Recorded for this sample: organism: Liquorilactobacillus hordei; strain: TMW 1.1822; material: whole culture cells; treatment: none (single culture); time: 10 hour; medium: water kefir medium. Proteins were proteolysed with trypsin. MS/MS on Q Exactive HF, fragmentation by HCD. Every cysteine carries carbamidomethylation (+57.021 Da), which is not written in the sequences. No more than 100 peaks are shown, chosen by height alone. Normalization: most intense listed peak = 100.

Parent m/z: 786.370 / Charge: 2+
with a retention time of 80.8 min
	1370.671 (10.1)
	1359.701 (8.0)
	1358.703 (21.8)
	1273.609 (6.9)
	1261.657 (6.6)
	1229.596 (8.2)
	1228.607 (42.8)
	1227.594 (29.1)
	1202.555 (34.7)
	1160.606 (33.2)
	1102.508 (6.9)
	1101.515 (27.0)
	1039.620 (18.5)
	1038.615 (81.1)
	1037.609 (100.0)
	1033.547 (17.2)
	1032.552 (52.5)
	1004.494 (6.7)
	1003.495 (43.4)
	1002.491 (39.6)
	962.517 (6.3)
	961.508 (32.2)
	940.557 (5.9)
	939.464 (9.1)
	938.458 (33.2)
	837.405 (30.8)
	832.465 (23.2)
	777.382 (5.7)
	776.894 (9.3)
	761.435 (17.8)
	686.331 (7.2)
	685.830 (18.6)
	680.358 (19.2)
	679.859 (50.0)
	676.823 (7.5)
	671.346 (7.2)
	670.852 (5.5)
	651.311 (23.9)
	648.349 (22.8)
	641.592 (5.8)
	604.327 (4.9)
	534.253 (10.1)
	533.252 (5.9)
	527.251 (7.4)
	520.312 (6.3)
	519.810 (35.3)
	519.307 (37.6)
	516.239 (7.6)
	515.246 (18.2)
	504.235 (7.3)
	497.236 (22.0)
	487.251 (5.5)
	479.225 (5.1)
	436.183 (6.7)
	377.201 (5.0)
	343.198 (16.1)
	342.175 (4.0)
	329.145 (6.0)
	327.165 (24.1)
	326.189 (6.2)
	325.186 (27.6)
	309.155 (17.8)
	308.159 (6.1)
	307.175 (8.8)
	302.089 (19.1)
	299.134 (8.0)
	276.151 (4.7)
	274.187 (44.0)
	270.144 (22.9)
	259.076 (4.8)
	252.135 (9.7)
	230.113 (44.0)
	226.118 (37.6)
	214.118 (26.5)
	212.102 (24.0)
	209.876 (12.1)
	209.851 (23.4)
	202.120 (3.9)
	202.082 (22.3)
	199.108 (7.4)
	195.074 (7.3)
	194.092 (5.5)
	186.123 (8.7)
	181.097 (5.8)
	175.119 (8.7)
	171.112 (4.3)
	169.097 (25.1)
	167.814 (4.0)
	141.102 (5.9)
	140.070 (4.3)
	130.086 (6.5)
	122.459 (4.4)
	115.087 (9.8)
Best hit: SNPATYTSVFDDVR [99%]
Molecular formula: C68H102N18O25
Theoretical neutral mass: 1570.7264 Da
Explained intensity: 18%
Bonds covered: 10 of 13
From protein: UvrABC system protein A (uvrA, A0A3Q8C8Y0)
Species: Liquorilactobacillus hordei
Stretches of unproven order: S1-N2, S8-V9
Explained peaks: [(175.119, "y1+"), (274.187, "y2+"), (504.235, "y4+"), (651.311, "y5+"), (837.405, "y7+"), (938.458, "y8+"), (1101.515, "y9+"), (1202.555, "y10+"), (1273.609, "y11+"), (1370.671, "y12+"), (685.830, "y12++"), (202.082, "b2+"), (299.134, "b3+"), (676.823, "y12-H2O++"), (686.331, "y12++ isotope"), (939.464, "y8+ isotope")]
Apparently also in the isolation window: VNPTQAEAITMAAVR, 2+, precursor 786.41. Ions: b2+ 214.118, y6+ 648.349, y7+ 761.435, y8+ 832.465, y9+ 961.508, y10+ 1032.552, y11+ 1160.606, b12+ 1227.594, y12+ 1261.657, y13+ 1358.703